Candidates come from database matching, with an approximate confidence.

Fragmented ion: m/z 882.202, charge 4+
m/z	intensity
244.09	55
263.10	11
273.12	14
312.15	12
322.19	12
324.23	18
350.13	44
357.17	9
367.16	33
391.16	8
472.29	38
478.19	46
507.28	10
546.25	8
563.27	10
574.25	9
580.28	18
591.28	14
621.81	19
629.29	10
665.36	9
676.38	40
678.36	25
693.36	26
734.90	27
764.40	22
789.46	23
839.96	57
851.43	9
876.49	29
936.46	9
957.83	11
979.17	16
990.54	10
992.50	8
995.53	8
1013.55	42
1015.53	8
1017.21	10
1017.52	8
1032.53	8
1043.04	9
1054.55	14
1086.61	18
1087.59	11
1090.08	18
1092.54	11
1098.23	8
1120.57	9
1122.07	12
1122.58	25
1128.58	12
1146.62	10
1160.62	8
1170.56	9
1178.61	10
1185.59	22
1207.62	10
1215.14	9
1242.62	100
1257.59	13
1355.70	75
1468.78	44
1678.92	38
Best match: SFDQISNAVAHIASTGTM[+15.9949]PIILGGDHSIGFPTVR (prob. 0.99)
Modifications: oxidation on M18; Elemental formula: C155H245N43O49S; Monoisotopic mass: 3524.7722 Da; Matched intensity: 74%; Precursor neutral mass: 3524.779 Da; Residues the ladder does not order: S1-D3, S6-H11, A13-S14, T15-M18, P19-I20, G29-F30, P31-R34
Assigned peaks:
244.09	55	internal DQ
263.10	11	internal FD
273.12	14	internal SNA
312.15	12	unassigned
322.19	12	internal AHI
324.23	18	internal PII
350.13	44	b3
357.17	9	internal DQI
367.16	33	unassigned
391.16	8	internal FDQ
472.29	38	y4
478.19	46	b4
507.28	10	y9 2+
546.25	8	unassigned
563.27	10	unassigned
574.25	9	b5-NH3
580.28	18	unassigned
591.28	14	b5
621.81	19	y12 2+
629.29	10	unassigned
665.36	9	unassigned
676.38	40	y6
678.36	25	y13 2+
693.36	26	unassigned
734.90	27	y14 2+
764.40	22	unassigned
789.46	23	y7
839.96	57	y16 2+
851.43	9	unassigned
876.49	29	y8
936.46	9	unassigned
957.83	11	unassigned
979.17	16	y29 3+
990.54	10	unassigned
992.50	8	unassigned
995.53	8	y9-H2O
1013.55	42	y9
1015.53	8	unassigned
1017.21	10	unassigned
1017.52	8	unassigned
1032.53	8	unassigned
1043.04	9	y20 2+
1054.55	14	unassigned
1086.61	18	unassigned
1087.59	11	unassigned
1090.08	18	y22-CH4SO 2+
1092.54	11	unassigned
1098.23	8	unassigned
1120.57	9	unassigned
1122.07	12	y22 2+
1122.58	25	y22 2+ M+1
1128.58	12	y10
1146.62	10	y23-CH4SO 2+
1160.62	8	unassigned
1170.56	9	b11
1178.61	10	y23 2+
1185.59	22	y11
1207.62	10	unassigned
1215.14	9	unassigned
1242.62	100	y12
1257.59	13	unassigned
1355.70	75	y13
1468.78	44	y14
1678.92	38	y16

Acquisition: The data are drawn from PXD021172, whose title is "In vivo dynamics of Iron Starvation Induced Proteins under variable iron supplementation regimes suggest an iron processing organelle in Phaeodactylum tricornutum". The sample was obtained from Phaeodactylum tricornutum. Sample details: material: cells. The digesting enzyme was trypsin. Acquired on Q Exactive Plus.